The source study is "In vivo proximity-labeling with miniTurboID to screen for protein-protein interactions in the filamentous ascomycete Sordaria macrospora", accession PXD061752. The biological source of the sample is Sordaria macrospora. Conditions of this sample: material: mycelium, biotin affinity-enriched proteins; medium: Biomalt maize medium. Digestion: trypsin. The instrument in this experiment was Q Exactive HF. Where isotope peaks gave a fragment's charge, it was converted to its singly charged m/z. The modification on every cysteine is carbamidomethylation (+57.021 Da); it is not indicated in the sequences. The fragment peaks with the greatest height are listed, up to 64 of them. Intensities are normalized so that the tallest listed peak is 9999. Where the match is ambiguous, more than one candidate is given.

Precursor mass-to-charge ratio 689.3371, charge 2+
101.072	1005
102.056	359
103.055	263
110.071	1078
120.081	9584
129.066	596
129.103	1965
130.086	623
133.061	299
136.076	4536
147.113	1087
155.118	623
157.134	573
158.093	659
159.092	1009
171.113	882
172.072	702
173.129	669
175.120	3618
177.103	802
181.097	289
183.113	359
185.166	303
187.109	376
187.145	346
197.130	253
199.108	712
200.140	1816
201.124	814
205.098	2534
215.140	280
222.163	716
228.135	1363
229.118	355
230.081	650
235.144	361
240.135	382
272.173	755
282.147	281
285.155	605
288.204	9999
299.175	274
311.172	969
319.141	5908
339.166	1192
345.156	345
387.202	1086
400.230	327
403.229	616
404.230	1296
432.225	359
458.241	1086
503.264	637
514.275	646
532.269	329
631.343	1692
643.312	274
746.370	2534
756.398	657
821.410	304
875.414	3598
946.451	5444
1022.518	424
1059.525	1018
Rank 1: FGNLAEDVEDIR
Estimated confidence: near certain
Mods: none
Calculated mass: 1376.6572 Da
Explained intensity: 65%
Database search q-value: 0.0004
Source protein: Alpha-1,4 glucan phosphorylase (SMACR_09126, A0A8S8ZGG3)
Residues the ladder does not order: F1-G2
Peaks accounted for:
101.072	1005 unassigned
102.056	359 imm E
103.055	263 unassigned
110.071	1078 unassigned
120.081	9584 imm F
129.066	596 unassigned
129.103	1965 unassigned
130.086	623 unassigned
133.061	299 unassigned
136.076	4536 unassigned
147.113	1087 unassigned
155.118	623 unassigned
157.134	573 unassigned
158.093	659 y1-NH3
159.092	1009 unassigned
171.113	882 unassigned
172.072	702 internal GN
173.129	669 unassigned
175.120	3618 y1
177.103	802 a2
181.097	289 unassigned
183.113	359 unassigned
185.166	303 unassigned
187.109	376 unassigned
187.145	346 unassigned
197.130	253 unassigned
199.108	712 unassigned
200.140	1816 internal NL-CO
201.124	814 internal VE-CO
205.098	2534 b2
215.140	280 unassigned
222.163	716 unassigned
228.135	1363 internal NL
229.118	355 internal VE
230.081	650 unassigned
235.144	361 unassigned
240.135	382 unassigned
272.173	755 unassigned
282.147	281 unassigned
285.155	605 internal GNL
288.204	9999 y2
299.175	274 internal NLA
311.172	969 unassigned
319.141	5908 b3
339.166	1192 unassigned
345.156	345 unassigned
387.202	1086 unassigned
400.230	327 unassigned
403.229	616 y3
404.230	1296 a4
432.225	359 b4
458.241	1086 unassigned
503.264	637 b5
514.275	646 unassigned
532.269	329 y4
631.343	1692 y5
643.312	274 unassigned
746.370	2534 y6
756.398	657 unassigned
821.410	304 unassigned
875.414	3598 y7
946.451	5444 y8
1022.518	424 unassigned
1059.525	1018 unassigned